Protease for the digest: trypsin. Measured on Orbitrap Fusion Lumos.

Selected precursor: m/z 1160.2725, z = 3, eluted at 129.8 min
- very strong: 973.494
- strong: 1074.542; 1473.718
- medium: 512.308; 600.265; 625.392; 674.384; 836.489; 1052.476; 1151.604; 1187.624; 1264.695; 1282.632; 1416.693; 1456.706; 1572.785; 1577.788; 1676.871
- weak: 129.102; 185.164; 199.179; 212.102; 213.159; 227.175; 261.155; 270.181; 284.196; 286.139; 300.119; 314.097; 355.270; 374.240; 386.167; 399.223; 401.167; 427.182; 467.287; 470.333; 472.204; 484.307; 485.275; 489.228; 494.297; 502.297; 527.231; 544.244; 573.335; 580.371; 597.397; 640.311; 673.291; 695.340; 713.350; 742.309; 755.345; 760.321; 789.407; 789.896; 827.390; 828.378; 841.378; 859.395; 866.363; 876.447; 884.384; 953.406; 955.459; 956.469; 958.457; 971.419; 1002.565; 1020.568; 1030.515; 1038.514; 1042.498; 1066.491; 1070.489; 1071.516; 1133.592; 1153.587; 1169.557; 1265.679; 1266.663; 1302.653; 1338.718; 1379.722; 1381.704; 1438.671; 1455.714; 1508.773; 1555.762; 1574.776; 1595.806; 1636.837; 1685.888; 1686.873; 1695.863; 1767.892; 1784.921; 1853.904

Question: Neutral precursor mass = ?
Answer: Neutral mass = 3 × (m/z − 1.00728) = 3477.796 Da.

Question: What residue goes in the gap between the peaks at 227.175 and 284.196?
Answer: Spacing 57.021 -> glycine (G), residue mass 57.021.

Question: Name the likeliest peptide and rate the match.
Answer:
1. ILGVELPNPSMIDESVVIVGNDLTPSDTAQLNK [99%]

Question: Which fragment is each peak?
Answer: 129.102 [y1-H2O] | 185.164 [internal VI-CO] | 199.179 [a2] | 212.102 [internal PN] | 213.159 [internal VI] | 227.175 [b2] | 261.155 [y2] | 270.181 [internal LGV] | 284.196 [b3] | 286.139 [internal GVE] | 300.119 [internal PSD] | 374.240 [y3] | 386.167 [internal VGND] | 399.223 [internal LGVE] | 401.167 [internal TPSD] | 472.204 [internal PSDTA] | 485.275 [y4-NH3] | 494.297 [b5-H2O] | 502.297 [y4] | 512.308 [b5] | 527.231 [internal PNPSM] | 544.244 [internal PSMID] | 573.335 [y5] | 597.397 [a6] | 600.265 [internal PSDTAQ] | 625.392 [b6] | 640.311 [internal PNPSMI] | 674.384 [y6] | 789.407 [y7] | 836.489 [b8] | 876.447 [y8] | 956.469 [y9-NH3] | 973.494 [y9] | 1002.565 [b10-H2O] | 1020.568 [b10] | 1074.542 [y10] | 1133.592 [b11-H2O] | 1151.604 [b11] | 1187.624 [y11] | 1264.695 [b12] | 1302.653 [y12] | 1379.722 [b13] | 1416.693 [y13] | 1455.714 [y14-H2O] | 1473.718 [y14] | 1508.773 [b14] | 1555.762 [y15-NH3] | 1572.785 [y15] | 1577.788 [b15-H2O] | 1595.806 [b15] | 1784.921 [y17]